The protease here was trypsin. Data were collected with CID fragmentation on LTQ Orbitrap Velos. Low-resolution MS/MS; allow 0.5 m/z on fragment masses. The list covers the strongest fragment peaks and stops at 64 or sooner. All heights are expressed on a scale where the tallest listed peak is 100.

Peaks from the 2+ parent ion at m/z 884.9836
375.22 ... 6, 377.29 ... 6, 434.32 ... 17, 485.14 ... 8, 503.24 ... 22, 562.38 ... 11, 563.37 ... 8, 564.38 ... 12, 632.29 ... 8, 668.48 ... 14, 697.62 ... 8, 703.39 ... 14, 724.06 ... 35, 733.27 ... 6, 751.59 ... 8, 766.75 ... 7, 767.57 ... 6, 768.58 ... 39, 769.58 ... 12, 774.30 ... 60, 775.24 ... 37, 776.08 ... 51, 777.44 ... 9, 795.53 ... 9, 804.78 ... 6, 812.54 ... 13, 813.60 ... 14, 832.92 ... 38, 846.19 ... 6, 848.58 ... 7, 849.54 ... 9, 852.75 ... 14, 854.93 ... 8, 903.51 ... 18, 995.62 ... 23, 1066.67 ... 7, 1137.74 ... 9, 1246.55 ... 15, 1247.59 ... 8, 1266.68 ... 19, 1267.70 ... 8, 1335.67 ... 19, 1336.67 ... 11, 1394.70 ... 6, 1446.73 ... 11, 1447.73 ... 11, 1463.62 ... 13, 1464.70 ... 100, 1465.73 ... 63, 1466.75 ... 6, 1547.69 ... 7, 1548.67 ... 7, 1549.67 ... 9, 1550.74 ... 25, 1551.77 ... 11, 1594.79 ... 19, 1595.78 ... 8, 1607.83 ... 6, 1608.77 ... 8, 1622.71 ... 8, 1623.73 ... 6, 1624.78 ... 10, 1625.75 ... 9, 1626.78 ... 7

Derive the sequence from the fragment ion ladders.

Charge 2+ and m/z 884.9836 put the neutral mass of the precursor at 1767.953 Da.

y series, reading in from the C-terminus, initial value water plus a proton (19.018):
y(n) 375.22: +356.20 = unidentified residues
y(n) 503.24: +128.02 = Q
y(n) 632.29: +129.05 = E
y(n) 703.39: +71.10 = A
y(n) 774.30: +70.91 = A
y(n) 903.51: +129.21 = E
y(n) 1335.67: +432.16 = K(+304.21)
Remaining mass between the last y ion and MH+: 433.29 = E with the terminal +304.21

b ions: N-terminus first, starting mass one proton (1.007):
b1 434.32: +433.31 = E with the terminal +304.21
b3 995.62: +561.30 = tentatively E + K(+304.21), order unknown
b4 1066.67: +71.05 = A
b5 1137.74: +71.07 = A
b6 1266.68: +128.94 = E
b7 1394.70: +128.02 = Q
b9 1594.79: +200.09 = tentatively A + E, or L/I + S, or T + V, order unknown
Taking water and the last b ion from MH+ leaves 156.16 = R

From these steps alone: (itraq8)-EK(itraq8)EAAEQ[200.09]R.

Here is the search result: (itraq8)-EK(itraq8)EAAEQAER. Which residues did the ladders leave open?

- AE: calculated 200.080, observed 200.09
Calculated mass 1767.958 Da; observed 1767.953 Da.

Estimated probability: 99%
Matched peaks: y3 (375.22); b1 (434.32); y4-H2O (485.14); y4 (503.24); y5 (632.29); y9++ (668.48); y6 (703.39); y7 (774.30); y7 isotope (775.24); b2-H2O (848.58); b2-NH3 (849.54); y8 (903.51); b3 (995.62); b4 (1066.67); b5 (1137.74); b6 (1266.68); b6 isotope (1267.70); y9 (1335.67); y9 isotope (1336.67); b7 (1394.70); b9 (1594.79); b9 isotope (1595.78)